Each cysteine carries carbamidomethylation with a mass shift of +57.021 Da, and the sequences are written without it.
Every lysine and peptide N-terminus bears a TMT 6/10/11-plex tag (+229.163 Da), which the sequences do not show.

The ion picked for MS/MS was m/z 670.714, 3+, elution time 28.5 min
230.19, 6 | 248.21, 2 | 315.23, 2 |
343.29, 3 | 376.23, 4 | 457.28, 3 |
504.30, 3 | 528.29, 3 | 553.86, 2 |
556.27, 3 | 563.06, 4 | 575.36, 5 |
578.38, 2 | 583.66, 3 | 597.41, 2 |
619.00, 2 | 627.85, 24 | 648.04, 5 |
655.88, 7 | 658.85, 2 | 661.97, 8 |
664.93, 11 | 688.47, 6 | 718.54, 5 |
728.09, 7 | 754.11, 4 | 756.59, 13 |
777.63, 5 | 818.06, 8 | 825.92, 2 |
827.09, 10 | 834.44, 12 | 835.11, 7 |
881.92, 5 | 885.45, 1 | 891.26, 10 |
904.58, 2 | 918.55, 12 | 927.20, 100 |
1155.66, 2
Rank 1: LNVAEVTQSEIAQK and a sodium ion in place of a proton (+21.982 Da), position not fixed by the fragments (90%)
From protein: Alpha-parvin (PARVA, Q9NVD7)
Interpreted peaks: y1+ +K (376.23) | y2+ +Q (504.30) | y3+ +A (575.36) | y4+ +I (688.47) | y8+ (1155.66) | y8++ (578.38) | y9++ +V (627.85) | y11++ +AE (728.09) | y12++ +V (777.63) | y13++ +N (834.44) | b1+ +L (343.29) | b2+ +N (457.28) | b3+ +V (556.27) | b5+ +AE (756.59) | b10++ (661.97) | b11++ +I (718.54) | b12++ +A (754.11) | b13++ +Q (818.06) | y9-H2O++ (619.00) | a1+ (315.23) | parent-H2O+++ (664.93)

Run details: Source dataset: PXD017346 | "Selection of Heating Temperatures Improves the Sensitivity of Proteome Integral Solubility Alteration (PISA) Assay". Sample species: Homo sapiens. Sample details: material: cell line lysate. The enzyme used for digestion was trypsin. Note that the data were acquired on Orbitrap Fusion with CID fragmentation. Fragment masses are of low resolution, good to about 0.5 m/z.